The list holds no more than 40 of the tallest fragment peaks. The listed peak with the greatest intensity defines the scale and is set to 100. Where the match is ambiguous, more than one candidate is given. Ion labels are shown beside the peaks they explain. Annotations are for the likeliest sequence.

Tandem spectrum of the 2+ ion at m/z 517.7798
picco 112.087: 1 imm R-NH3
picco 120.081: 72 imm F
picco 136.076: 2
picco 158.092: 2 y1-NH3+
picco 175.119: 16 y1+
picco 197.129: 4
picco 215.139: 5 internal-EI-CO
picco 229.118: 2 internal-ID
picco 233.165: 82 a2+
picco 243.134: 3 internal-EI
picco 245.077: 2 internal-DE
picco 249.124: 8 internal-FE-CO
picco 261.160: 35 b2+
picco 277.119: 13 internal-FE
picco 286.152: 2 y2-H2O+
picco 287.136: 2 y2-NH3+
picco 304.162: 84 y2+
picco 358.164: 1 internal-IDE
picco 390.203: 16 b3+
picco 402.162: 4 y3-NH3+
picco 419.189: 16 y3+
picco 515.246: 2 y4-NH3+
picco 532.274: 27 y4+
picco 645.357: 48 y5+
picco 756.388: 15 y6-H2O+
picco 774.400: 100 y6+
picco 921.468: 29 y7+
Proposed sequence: LFEIIDER
Confidence: 99%
PTMs: none; Molecular formula: C47H75N11O15; Theoretical neutral mass: 1033.5444 Da; Precursor mass error: +0.6 ppm; Matched intensity: 99%; Protein match: Kinesin-like protein (Tb10.61.1750, Q388B7); Organism: Trypanosoma brucei; Precursor neutral mass: 1033.545 Da; Stretches of unproven order: none

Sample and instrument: The sample is from Trypanosoma brucei. Recorded for this sample: material: cells; time: bloodstream form. Protease: trypsin. Spectra from Q Exactive. Multiply charged fragments may be listed at their singly charged m/z, since the data were charge-deconvoluted.